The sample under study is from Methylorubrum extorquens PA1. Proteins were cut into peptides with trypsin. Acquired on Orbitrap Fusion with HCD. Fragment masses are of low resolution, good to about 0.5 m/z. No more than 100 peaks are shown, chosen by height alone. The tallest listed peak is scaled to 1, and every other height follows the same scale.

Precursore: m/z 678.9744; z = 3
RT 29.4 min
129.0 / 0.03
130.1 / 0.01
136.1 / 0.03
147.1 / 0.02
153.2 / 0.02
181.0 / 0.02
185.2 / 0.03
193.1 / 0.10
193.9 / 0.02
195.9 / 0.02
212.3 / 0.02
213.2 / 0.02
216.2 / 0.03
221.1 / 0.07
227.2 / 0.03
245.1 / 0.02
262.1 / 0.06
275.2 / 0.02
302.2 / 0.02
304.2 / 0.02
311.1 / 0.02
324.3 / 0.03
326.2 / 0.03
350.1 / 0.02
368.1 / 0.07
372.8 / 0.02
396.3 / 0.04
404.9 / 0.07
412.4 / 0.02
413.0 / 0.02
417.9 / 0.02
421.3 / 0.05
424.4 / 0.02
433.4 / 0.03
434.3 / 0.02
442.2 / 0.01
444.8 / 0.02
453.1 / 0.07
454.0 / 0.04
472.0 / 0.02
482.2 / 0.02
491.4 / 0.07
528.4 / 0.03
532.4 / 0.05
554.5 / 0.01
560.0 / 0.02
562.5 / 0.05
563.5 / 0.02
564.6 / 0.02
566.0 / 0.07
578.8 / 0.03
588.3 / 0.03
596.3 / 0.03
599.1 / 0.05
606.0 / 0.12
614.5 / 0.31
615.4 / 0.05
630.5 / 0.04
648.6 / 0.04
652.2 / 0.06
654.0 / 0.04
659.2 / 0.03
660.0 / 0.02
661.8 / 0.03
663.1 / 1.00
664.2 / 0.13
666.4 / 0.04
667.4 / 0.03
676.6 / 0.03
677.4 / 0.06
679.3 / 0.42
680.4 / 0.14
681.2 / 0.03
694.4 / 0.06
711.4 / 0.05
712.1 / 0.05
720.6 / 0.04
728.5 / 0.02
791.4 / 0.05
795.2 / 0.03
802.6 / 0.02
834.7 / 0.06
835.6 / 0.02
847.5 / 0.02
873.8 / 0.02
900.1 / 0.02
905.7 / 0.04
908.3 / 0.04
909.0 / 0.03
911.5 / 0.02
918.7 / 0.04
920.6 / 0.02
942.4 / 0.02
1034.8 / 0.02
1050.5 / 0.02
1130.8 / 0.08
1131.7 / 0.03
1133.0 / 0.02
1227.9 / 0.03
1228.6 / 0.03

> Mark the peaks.
147.1 = y_1 +K, 433.4 = y_4 +ASK, 791.4 = y_7 +NDE, 566.0 = y_10++ +PEL, 614.5 = y_11++ +P, 663.1 = y_12++ +P, 221.1 = b_2 +GY, 368.1 = b_3 +M(ox), 596.3 = b_5 +NN, 193.1 = a_2, 606.0 = y_16+++ or y_11-NH3++, 136.1 = imm(Y)

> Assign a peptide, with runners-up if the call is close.
GYM(ox)NNDPPPELNDEASKK
P(correct): 99%
Runners-up: none found

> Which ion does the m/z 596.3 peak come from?
The peak at m/z 596.3 is assigned to b_5, which represents the first 5 residues (GYMNN), charge 1+.